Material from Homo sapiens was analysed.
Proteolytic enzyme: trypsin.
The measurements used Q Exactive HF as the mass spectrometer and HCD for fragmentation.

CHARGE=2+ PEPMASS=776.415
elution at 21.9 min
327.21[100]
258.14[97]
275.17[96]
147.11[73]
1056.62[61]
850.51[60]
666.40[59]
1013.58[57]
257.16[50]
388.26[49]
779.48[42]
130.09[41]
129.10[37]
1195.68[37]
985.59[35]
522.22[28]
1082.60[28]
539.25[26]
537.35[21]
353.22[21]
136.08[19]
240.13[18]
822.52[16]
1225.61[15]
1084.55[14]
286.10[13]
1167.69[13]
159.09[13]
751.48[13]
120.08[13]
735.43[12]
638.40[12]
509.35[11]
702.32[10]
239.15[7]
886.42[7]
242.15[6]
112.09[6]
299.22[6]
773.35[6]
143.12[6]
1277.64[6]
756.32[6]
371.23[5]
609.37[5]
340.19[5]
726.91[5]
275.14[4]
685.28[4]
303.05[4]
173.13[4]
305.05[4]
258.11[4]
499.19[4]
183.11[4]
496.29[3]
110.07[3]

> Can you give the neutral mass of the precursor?
Result 1550.815 Da; calc: (m/z − 1.00728) × 2.

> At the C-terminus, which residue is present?
Lysine [K].

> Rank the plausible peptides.
AVRPLELAYC(+47.98)LQK [0.90]

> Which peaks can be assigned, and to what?
y1 = 147.11 | y2 = 275.17 | y3 = 388.26 | y4 = 539.25 | y6 = 773.35 | y7 = 886.42 | y10 = 1225.61 | b3 = 327.21 | b5 = 537.35 | b6 = 666.40 | b7 = 779.48 | b8 = 850.51 | b9 = 1013.58 | b11 = 1277.64 | y1-H2O = 129.10 | y1-NH3 = 130.09 | y2-H2O = 257.16 | y2-NH3 = 258.14 | y3-NH3 = 371.23 | y4-NH3 = 522.22 | y5-NH3 = 685.28 | y6-NH3 = 756.32 | a2 = 143.12 | a3 = 299.22 | a5 = 509.35 | a6 = 638.40 | a7 = 751.48 | a8 = 822.52 | a9 = 985.59 | int. LQ = 242.15 | int. PLE = 340.19 | int. RPLE = 496.29 | int. LAYC(+47.98) = 499.19 | imm(R-NH3) = 112.09 | imm(Y) = 136.08